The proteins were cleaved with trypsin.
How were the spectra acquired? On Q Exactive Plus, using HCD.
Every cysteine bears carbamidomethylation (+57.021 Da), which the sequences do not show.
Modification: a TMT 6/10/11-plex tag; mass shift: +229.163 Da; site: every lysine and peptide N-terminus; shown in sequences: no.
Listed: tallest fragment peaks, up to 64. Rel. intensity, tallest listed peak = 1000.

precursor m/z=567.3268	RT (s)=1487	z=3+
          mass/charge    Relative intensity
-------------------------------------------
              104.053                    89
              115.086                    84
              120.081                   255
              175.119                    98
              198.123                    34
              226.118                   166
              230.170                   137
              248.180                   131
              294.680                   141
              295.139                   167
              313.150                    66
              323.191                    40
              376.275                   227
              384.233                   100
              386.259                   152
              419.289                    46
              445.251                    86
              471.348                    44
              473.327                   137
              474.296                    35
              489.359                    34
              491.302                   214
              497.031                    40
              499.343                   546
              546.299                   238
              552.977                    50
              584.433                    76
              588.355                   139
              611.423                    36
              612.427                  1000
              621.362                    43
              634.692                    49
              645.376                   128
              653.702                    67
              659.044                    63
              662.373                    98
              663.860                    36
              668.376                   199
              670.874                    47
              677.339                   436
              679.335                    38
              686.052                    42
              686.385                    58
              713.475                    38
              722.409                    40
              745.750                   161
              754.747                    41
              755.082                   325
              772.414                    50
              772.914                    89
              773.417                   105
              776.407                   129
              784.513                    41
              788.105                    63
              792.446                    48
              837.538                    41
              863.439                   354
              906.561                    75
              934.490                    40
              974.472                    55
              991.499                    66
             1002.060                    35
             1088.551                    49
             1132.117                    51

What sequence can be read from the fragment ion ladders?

Taking the precursor at m/z 567.3268 with its charge of 3+, we get a neutral mass of 1698.959 Da.

Reading the y ions from the C-terminus, with water plus a proton (19.018) as the start:
y1 175.119: +156.101 = R
y(n) 445.251: +270.132 = a gap that fits N + R (order open)
y(n) 546.299: +101.048 = T
y(n) 677.339: +131.040 = M
y(n) 776.407: +99.068 = V
y(n) 863.439: +87.032 = S
y(n) 991.499: +128.060 = Q
y(n) 1088.551: +97.052 = P
From the last y ion to the intact peptide (MH+): 611.41 = a stretch of undetermined residues

In the b series, reading runs from the N-terminus and begins at a proton (1.007):
b(n) 386.259: +385.252 = a gap that fits R, or G + V, after taking off the terminal +229.16 (order open)
b(n) 499.343: +113.084 = L/I
b(n) 612.427: +113.084 = L/I
b(n) 837.538: +225.111 = a gap that fits P + Q (order open)

Partial sequence: {385.252}LLPQSVMT{270.132}R. L is written for L/I.

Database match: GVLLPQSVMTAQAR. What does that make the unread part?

(tmt)-GV weighs 385.253, for the gap of 385.252.
AQA weighs 270.133, for the gap of 270.132.
The whole peptide comes to 1698.965 Da, against 1698.959 measured.

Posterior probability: 0.99
Fragment annotation:
175.12 → y1
445.25 → y4
546.30 → y5
677.34 → y6
776.41 → y7
863.44 → y8
991.50 → y9
1088.55 → y10
386.26 → b2
499.34 → b3
612.43 → b4
837.54 → b6
974.47 → y9-NH3
906.56 → b7-H2O
471.35 → a3
584.43 → a4
198.12 → internal PQ-CO
226.12 → internal PQ
295.14 → internal PQS-H2O
313.15 → internal PQS
104.05 → Imm-M
230.17 → intact tag